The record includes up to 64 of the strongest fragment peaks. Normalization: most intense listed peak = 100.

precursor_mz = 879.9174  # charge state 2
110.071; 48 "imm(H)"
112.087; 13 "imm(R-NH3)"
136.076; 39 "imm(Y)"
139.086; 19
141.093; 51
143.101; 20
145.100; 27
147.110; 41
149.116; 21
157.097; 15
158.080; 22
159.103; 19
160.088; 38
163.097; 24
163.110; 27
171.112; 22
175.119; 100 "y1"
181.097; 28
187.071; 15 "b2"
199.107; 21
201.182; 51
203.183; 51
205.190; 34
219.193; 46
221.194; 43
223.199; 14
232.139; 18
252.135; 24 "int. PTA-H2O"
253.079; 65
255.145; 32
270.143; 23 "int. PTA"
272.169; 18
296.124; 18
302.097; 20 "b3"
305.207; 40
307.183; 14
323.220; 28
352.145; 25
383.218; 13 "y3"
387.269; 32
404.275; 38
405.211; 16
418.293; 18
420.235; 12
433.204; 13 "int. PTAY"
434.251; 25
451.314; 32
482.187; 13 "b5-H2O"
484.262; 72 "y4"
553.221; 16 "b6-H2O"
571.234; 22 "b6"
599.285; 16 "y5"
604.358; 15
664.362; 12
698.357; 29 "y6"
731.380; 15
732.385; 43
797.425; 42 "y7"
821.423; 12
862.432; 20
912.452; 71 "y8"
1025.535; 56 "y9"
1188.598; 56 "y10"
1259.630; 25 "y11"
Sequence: ADDPTAYIDVVDTAHR - very high
PTMs: none
Formula: C75H115N21O28
Calculated mass: 1757.8220 Da
Precursor error: -1.0 ppm
Explained intensity: 38%
Cleavages seen: 12 of 15

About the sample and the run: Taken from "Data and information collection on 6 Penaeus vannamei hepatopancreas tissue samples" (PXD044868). organism=Penaeus vannamei. Experimental condition: material: hepatopancreas; treatment: white spot syndrome virus infection; time: 12 h post infection. Proteins were subjected to digestion with trypsin. The spectra were recorded on Q Exactive HF.